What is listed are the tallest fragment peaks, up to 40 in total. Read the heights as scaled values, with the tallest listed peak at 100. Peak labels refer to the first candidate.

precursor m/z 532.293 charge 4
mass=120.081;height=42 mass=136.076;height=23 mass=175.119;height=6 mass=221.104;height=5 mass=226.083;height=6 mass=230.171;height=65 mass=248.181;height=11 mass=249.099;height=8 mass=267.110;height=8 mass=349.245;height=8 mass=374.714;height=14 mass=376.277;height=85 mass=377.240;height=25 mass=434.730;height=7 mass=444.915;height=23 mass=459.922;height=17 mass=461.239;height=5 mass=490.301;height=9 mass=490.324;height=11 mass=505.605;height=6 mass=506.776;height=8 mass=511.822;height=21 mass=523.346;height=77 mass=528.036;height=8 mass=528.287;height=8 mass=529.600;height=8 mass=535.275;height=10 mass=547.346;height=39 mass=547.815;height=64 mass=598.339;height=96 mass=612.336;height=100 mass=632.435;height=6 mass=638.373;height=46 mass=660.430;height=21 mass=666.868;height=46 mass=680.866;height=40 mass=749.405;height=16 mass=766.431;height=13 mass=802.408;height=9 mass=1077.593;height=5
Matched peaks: y1 +K(+229.16) = 376.28; y2 +F = 523.35; y3 +D = 638.37; y4 +Q = 766.43; b1 +(+229.16)-F = 377.24; b2 +L = 490.32; b3 +G = 547.35; b4 +L = 660.43; b6²⁺ +YR = 490.30; b7²⁺ +D = 547.82; b8²⁺ +E = 612.34; b9²⁺ +H = 680.87; b11²⁺ +QD = 802.41; b11³⁺ = 535.28; y4-NH3 = 749.41; y4-H2O²⁺ = 374.71; b7-NH3 = 1077.59; a1 = 349.25; a4 = 632.44; precursor-NH3⁴⁺ = 528.04; internal-EH-H2O = 249.10; internal-EH = 267.11; Imm-F = 120.08; Imm-Y = 136.08; whole tag = 230.17; precursor-NH3⁴⁺+i = 528.29
Putative peptide: (+229.16)-FLGLYRDEHQDFK(+229.16) (prob. 99%)
PTMs: a TMT 6/10/11-plex tag on the N-terminus and a TMT 6/10/11-plex tag on K13; Elemental formula: C93[13C]8H150N22[15N]2O26; Theoretical neutral mass: 2125.1362 Da; Share of listed intensity explained: 74%; Organism: Mus musculus; Measured neutral mass: 2125.143 Da; Order taken from the database: Y5-R6

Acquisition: Sample from Mus musculus. Sample conditions: material: spinal cord, Triton X-100 insoluble fraction; extract: 0.5% Triton X-100 insoluble fraction. enzyme=trypsin. The mass spectrometer used for acquisition was Orbitrap Fusion Lumos.